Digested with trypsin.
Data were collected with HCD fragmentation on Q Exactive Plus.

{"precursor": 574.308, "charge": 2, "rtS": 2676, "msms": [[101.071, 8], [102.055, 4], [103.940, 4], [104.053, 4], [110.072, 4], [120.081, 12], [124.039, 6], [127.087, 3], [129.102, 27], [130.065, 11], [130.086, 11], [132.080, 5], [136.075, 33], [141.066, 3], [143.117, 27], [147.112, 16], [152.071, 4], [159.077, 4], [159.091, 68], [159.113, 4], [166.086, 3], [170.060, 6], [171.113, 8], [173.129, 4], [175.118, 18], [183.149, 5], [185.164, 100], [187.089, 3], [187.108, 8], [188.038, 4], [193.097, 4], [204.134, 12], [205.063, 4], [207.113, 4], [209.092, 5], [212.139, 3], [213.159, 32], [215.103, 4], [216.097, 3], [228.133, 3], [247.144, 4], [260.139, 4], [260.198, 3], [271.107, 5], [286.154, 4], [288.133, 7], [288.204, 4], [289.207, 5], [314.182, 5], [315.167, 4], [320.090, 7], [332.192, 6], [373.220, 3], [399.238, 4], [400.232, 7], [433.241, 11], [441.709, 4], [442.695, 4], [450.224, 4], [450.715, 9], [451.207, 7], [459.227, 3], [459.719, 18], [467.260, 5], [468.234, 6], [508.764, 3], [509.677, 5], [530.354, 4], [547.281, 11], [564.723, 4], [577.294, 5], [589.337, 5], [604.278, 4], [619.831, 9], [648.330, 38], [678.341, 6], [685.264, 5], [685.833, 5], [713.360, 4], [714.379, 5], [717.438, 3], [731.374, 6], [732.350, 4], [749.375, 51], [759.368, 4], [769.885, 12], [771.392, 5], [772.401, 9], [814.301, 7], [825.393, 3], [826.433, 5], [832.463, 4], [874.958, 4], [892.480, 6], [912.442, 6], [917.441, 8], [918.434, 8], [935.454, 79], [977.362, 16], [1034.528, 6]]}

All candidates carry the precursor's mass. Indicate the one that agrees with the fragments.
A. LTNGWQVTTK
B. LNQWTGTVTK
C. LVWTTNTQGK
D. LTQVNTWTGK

Pick C, LVWTTNTQGK.

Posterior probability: 0.99
Assignments: Q immonium = 101.071 | y1-H2O+ = 129.102 | y1-NH3+ = 130.086 | y1+ = 147.112 | W immonium = 159.091 | a2+ = 185.164 | y2-NH3+ = 187.108 | y2+ = 204.134 | b2+ = 213.159 | internal TN = 216.097 | internal WT-CO = 260.139 | internal VW = 286.154 | internal WT = 288.133 | y3-H2O+ = 314.182 | y3-NH3+ = 315.167 | y3+ = 332.192 | b3+ = 399.238 | y4+ = 433.241 | y8-H2O++ = 459.227 | y8-NH3++ = 459.719 | y8++ = 468.234 | y9-H2O++ = 508.764 | y5+ = 547.281 | y6+ = 648.330 | y7-H2O+ = 731.374 | y7-NH3+ = 732.350 | y7+ = 749.375 | y8-H2O+ = 917.441 | y8-NH3+ = 918.434 | y8+ = 935.454 | y9+ = 1034.528